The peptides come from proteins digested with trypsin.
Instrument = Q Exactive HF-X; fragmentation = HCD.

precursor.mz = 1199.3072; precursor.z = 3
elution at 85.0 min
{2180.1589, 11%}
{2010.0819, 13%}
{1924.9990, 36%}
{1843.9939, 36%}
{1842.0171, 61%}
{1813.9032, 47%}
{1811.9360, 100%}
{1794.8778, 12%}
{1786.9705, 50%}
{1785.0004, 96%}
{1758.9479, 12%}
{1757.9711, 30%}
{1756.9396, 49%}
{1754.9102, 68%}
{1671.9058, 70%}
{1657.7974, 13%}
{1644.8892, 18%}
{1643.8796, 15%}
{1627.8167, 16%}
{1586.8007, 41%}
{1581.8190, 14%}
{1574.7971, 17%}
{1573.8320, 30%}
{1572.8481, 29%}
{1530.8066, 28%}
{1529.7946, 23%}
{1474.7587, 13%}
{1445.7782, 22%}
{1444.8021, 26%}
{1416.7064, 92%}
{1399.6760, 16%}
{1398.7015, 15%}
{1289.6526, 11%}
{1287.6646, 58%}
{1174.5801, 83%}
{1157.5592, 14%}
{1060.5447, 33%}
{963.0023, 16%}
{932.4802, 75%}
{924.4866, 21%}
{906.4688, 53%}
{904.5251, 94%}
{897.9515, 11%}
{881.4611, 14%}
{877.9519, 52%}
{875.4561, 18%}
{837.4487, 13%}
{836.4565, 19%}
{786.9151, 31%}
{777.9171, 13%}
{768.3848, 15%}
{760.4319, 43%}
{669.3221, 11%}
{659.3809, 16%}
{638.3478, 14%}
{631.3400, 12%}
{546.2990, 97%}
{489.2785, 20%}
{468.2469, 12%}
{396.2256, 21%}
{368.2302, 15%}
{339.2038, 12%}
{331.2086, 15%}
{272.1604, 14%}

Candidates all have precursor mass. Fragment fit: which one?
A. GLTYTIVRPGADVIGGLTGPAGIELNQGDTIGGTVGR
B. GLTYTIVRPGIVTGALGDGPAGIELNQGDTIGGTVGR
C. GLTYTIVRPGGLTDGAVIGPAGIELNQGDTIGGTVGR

Candidate C.

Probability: 99%
Fragment assignments: 272.16 b3, 331.21 y3, 339.20 int IGPA, 468.25 int PAGIE, 489.28 y5, 546.30 y6, 631.34 b6-H2O, 659.38 y7, 760.43 y8, 777.92 b16-H2O^2, 786.92 b16^2, 836.46 b17^2, 875.46 y9, 877.95 y18^2, 897.95 y19-NH3^2, 904.53 b8, 906.47 y19^2, 932.48 y10, 963.00 y20^2, 1060.54 y11, 1157.56 y12-NH3, 1174.58 y12, 1287.66 y13, 1289.65 y28-NH3^2, 1398.70 y14-H2O, 1399.68 y14-NH3, 1416.71 y14, 1444.80 b14, 1529.79 y15, 1530.81 y32^2, 1572.85 b16, 1573.83 b33-H2O^2, 1586.80 y16, 1671.91 b17, 1754.91 y18, 1785.00 b18, 1794.88 y19-NH3, 1811.94 y19, 1842.02 b19, 1925.00 y20, 2010.08 b21